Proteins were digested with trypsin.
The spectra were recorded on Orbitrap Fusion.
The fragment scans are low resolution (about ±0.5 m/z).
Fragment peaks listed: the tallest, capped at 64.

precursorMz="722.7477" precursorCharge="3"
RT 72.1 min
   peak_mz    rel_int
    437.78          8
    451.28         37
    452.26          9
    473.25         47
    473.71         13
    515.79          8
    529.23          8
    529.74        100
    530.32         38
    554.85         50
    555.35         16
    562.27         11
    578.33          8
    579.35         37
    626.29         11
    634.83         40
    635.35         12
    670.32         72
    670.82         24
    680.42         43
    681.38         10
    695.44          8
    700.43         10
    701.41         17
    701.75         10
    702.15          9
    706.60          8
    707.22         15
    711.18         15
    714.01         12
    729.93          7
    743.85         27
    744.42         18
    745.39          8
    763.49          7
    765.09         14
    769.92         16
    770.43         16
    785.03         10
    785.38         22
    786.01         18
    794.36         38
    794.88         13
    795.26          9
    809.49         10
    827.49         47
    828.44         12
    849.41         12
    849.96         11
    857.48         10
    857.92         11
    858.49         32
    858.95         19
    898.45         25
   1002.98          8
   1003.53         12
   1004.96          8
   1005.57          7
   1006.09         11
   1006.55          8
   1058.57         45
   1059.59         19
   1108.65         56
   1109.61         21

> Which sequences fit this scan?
{"[TMTpro]-M[Oxidation]VGHEALPLAFTQK[TMTpro]": "firm"}

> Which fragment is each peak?
451.28: y1+, 579.35: y2+, 680.42: y3+, 827.49: y4+, 898.45: y5+, 1108.65: y7+, 554.85: y7++, 857.92: y13++, 745.39: b4+, 437.78: b5++, 473.25: b6++, 1058.57: b7+, 529.74: b7++, 578.33: b8++, 634.83: b9++, 670.32: b10++, 743.85: b11++, 794.36: b12++, 858.95: b13++, 809.49: y4-H2O+, 785.38: b12-H2O++, 681.38: y3+ 13C, 828.44: y4+ 13C, 1059.59: b7+ 13C, 1109.61: y7+ 13C